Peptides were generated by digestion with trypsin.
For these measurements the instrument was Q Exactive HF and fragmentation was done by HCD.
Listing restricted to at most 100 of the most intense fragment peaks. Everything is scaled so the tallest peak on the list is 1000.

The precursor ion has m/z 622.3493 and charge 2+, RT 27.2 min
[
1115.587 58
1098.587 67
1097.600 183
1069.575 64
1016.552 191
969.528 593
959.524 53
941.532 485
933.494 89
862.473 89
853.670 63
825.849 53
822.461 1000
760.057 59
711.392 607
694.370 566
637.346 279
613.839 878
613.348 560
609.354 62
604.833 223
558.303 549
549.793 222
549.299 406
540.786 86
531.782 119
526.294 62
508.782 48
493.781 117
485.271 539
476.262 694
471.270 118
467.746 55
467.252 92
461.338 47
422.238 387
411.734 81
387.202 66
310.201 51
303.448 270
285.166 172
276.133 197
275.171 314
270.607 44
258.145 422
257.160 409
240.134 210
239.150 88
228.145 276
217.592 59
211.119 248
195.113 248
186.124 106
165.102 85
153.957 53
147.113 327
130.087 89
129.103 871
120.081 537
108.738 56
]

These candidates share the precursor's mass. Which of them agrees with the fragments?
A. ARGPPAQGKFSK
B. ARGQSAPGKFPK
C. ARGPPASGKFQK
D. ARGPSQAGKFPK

(C)
The b and y ion matches total 9 for A, 8 for B, 17 for C and 9 for D.

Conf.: very strong
What each peak is: 147.113 -> y1 +K, 275.171 -> y2 +Q, 422.238 -> y3 +F, 862.473 -> y8, 959.524 -> y9 +P, 1016.552 -> y10 +G, 508.782 -> y10^2, 228.145 -> b2 +AR, 285.166 -> b3 +G, 637.346 -> b7, 694.370 -> b8 +G, 822.461 -> b9 +K, 411.734 -> b9^2, 969.528 -> b10 +F, 485.271 -> b10^2, 1097.600 -> b11 +Q, 549.299 -> b11^2, 129.103 -> y1-18, 130.087 -> y1-17, 257.160 -> y2-18, 258.145 -> y2-17, 941.532 -> y9-18, 471.270 -> y9-18^2, 211.119 -> b2-17, 476.262 -> b10-18^2, 540.786 -> b11-17^2, 613.348 -> precursor-18^2, 613.839 -> precursor-17^2, 186.124 -> int GK, 195.113 -> int PP, 276.133 -> int FQ, 120.081 -> F immonium